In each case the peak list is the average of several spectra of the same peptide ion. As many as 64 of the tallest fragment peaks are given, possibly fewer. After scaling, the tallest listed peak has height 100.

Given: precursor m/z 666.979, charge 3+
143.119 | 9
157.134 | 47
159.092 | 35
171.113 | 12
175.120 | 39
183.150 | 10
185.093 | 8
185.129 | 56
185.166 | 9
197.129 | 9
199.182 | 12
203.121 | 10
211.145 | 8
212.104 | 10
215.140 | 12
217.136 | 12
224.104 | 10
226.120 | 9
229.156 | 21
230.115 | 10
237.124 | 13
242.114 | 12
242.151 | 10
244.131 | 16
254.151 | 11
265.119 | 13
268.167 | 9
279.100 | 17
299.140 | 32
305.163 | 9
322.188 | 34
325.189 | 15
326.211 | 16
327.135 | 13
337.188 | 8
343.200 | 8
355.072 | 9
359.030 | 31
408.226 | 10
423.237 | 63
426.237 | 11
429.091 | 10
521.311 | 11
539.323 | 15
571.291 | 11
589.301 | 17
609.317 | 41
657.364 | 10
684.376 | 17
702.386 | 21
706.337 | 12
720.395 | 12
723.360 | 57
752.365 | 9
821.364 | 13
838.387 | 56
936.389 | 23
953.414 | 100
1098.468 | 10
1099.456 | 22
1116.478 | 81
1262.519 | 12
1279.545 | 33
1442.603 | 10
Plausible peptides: {"IALGTTYYYDDNWTFR": "99%"}
Mods: none | Formula: C94H127N21O28 | Monoisotopic mass: 1997.9159 Da | Source protein: Long-chain fatty acid transport protein (fadL, P10384) | Location: 352-367 | Organism: Escherichia coli
Interpreted peaks:
143.119 | 9 LG-CO internal
157.134 | 47 a(2)
159.092 | 35 immonium W
171.113 | 12 LG internal
175.120 | 39 y(1)
183.150 | 10 n/a
185.093 | 8 n/a
185.129 | 56 b(2)
185.166 | 9 n/a
197.129 | 9 n/a
199.182 | 12 n/a
203.121 | 10 n/a
211.145 | 8 n/a
212.104 | 10 n/a
215.140 | 12 n/a
217.136 | 12 n/a
224.104 | 10 n/a
226.120 | 9 n/a
229.156 | 21 n/a
230.115 | 10 n/a
237.124 | 13 TY-CO internal
242.114 | 12 n/a
242.151 | 10 ALG internal
244.131 | 16 n/a
254.151 | 11 n/a
265.119 | 13 TY internal
268.167 | 9 n/a
279.100 | 17 YD internal
299.140 | 32 YY-CO internal
305.163 | 9 y(4)^2+
322.188 | 34 y(2)
325.189 | 15 n/a
326.211 | 16 n/a
327.135 | 13 YY internal
337.188 | 8 n/a
343.200 | 8 ALGT internal
355.072 | 9 n/a
359.030 | 31 n/a
408.226 | 10 n/a
423.237 | 63 y(3)
426.237 | 11 n/a
429.091 | 10 n/a
521.311 | 11 n/a
539.323 | 15 b(6)-H2O
571.291 | 11 n/a
589.301 | 17 n/a
609.317 | 41 y(4)
657.364 | 10 n/a
684.376 | 17 n/a
702.386 | 21 b(7)-H2O
706.337 | 12 y(5)-NH3
720.395 | 12 b(7)
723.360 | 57 y(5)
752.365 | 9 n/a
821.364 | 13 y(6)-NH3
838.387 | 56 y(6)
936.389 | 23 y(7)-NH3
953.414 | 100 y(7)
1098.468 | 10 y(8)-H2O
1099.456 | 22 y(8)-NH3
1116.478 | 81 y(8)
1262.519 | 12 y(9)-NH3
1279.545 | 33 y(9)
1442.603 | 10 y(10)

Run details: Sample species: Escherichia coli. The experiment used HCD for fragmentation.